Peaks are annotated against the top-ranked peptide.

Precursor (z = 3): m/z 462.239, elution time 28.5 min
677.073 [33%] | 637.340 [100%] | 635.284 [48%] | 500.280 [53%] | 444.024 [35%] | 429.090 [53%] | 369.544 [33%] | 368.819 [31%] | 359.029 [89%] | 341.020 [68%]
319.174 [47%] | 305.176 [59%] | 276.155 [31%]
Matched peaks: 276.155 y2 +EK, 635.284 y5 +TEE, 500.280 b4, 637.340 b5 +H, 319.174 b5^2
Assignment: IRTEHLTEEEK (prob. 90%)
Chemical formula: C58H97N17O22 | Theoretical neutral mass: 1383.6994 Da | Backbone bonds with an ion: 4 of 10 | From protein: Ankyrin repeat domain-containing protein 13A (Ankrd13a, Q80UP5) | Residues: 280-290 | Neutral mass: 1383.695 Da

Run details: The sample material stems from Mus musculus. The sample was digested using trypsin. MS2 spectra: HCD, acquired on Orbitrap Exploris 480.